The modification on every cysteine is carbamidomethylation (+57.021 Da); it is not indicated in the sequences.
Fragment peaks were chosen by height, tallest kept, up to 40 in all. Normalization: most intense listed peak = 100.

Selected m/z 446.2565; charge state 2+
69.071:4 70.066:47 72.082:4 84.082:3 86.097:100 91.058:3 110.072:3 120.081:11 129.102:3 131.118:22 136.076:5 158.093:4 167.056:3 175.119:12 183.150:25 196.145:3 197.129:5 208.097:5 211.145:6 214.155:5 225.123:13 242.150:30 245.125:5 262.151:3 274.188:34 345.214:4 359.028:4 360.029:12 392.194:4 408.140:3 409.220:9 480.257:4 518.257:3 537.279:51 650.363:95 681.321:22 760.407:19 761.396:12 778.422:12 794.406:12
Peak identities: 86.097 L/I immonium; 120.081 F immonium; 158.093 y1-NH3+; 175.119 y1+; 214.155 a2+; 225.123 b2-NH3+; 242.150 b2+; 245.125 y2-NH3+; 262.151 y2+; 392.194 y3-NH3+; 409.220 y3+; 480.257 y4+; 537.279 y5+; 650.363 y6+; 760.407 y7-H2O+; 761.396 y7-NH3+; 778.422 y7+
Candidate peptides:
1) IQLGAFSR	very high
Molecular formula: C40H66N12O11 | Monoisotopic mass: 890.4974 Da | Mass error: +1.2 ppm | Intensity explained: 63% | Bonds covered: 7 of 7 | Protein: Probable endolytic peptidoglycan transglycosylase RlpA (rlpA, A0A0B7H2L3) | Position in protein: 313-320 | Neutral mass: 890.498 Da

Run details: Experimental condition: organism: Treponema phagedenis; material: cell pellet. Proteins were subjected to digestion with trypsin. The instrument was Q Exactive.